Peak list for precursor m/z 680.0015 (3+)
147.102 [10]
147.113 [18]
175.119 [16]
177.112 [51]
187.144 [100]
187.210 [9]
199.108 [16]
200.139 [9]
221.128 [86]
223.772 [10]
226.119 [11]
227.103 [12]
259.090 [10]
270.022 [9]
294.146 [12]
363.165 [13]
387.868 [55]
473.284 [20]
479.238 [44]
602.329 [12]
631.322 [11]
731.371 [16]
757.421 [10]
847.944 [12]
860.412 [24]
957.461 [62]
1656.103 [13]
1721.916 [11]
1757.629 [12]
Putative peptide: TFNIKNDFTPEEEAQVR
Reliability: highly likely, 90%
PTMs: none | Chemical formula: C89H136N24O31 | Calculated monoisotopic mass: 2036.9803 Da | Precursor mass error: +1.1 ppm | Matched intensity: 46% | Backbone bonds with an ion: 7 of 16 | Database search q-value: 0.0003 | Precursor neutral mass: 2036.983 Da
Peak annotations: 175.119 [y1], 473.284 [y4], 602.329 [y5], 731.371 [y6], 860.412 [y7], 957.461 [y8], 479.238 [y8 2+], 363.165 [b3], 221.128 [a2], 199.108 [internal TP], 227.103 [internal PE]

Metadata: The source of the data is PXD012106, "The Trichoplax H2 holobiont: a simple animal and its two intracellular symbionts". Sample organism: Trichoplax sp. H2. Proteins were digested with trypsin. Acquired on Q Exactive with HCD.